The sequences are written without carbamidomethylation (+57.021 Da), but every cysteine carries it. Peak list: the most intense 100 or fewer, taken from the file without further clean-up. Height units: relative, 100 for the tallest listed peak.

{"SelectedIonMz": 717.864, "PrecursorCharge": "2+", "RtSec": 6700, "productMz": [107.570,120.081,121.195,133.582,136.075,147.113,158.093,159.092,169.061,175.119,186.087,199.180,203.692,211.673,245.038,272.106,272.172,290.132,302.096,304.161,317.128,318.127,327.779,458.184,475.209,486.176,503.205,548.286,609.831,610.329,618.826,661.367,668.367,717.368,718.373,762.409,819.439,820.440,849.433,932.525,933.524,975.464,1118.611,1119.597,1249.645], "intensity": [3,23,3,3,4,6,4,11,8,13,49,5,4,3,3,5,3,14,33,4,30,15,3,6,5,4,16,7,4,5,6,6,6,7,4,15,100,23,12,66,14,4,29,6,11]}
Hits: {"ANMWLGTLLMER": 0.99}
Mods: none | Chemical formula: C63H103N17O17S2 | Monoisotopic mass: 1433.7159 Da | Intensity explained: 74% | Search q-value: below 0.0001 | Precursor neutral mass: 1433.713 Da | Order not shown by the fragments: A1-N2, L9-M10
Peak assignments: 819.439 y7; 932.525 y8; 186.087 b2; 317.128 b3; 1118.611 y9; 820.440 y7 M+1; 503.205 b4; 762.409 y6; 318.127 int(MW); 933.524 y8 M+1; 290.132 int(MW-CO); 175.119 y1; 1249.645 y10; 159.092 imm(W); 169.061 b2-NH3; 548.286 y4; 661.367 y5; 475.209 a4; 304.161 y2; 486.176 b4-NH3; 158.093 a2

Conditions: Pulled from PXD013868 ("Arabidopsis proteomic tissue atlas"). The sample is from Arabidopsis thaliana. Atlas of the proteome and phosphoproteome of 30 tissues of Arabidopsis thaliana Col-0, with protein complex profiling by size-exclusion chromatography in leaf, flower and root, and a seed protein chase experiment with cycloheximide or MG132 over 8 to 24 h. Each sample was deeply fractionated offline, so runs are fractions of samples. Recorded for this sample: strain: Columbia-0; genotype: wild type. The protein sample was treated with trypsin for digestion. The measurements used Q Exactive HF as the mass spectrometer and HCD for fragmentation.